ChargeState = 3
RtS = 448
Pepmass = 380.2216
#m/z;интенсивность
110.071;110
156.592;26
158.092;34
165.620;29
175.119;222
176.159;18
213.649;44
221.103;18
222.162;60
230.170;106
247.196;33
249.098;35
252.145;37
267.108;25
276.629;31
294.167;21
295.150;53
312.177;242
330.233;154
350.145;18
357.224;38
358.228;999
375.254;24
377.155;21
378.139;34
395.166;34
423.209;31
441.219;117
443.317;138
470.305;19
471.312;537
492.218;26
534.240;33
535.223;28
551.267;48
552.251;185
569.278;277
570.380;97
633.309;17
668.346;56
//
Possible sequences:
1. [TMT6plex]-QIVQEHR 0.99
Precursor error: -2.4 ppm
Explained intensity: 88%
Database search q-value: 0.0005
Protein match: BHLH domain-containing protein (CTHT_0040640, G0SA14)
Taxon: Chaetomium thermophilum
Matched peaks: imm H 110.071, y2(2+) 156.592, y1-17 158.092, y1 175.119, tag ion 230.170, internal EH-18 249.098, internal EH 267.108, y4-17(2+) 276.629, y2-18 294.167, y2-17 295.150, y2 312.177, a1 330.233, b1 358.228, internal QEH-18 377.155, internal QEH 395.166, y3-18 423.209, y3 441.219, a2 443.317, b2 471.312, y4-18 551.267, y4-17 552.251, y4 569.278, b3 570.380, y5 668.346

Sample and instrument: The sample comes from Thermochaetoides thermophila. Sample conditions: strain: CGMCC 3.17990; material: mycelium; medium: CCM medium; time: 3 days growth; temperature: 30, 50 and 55 °C mixed in one TMT set; fraction: 16. Protease: trypsin. Data were collected with HCD fragmentation on Q Exactive Plus.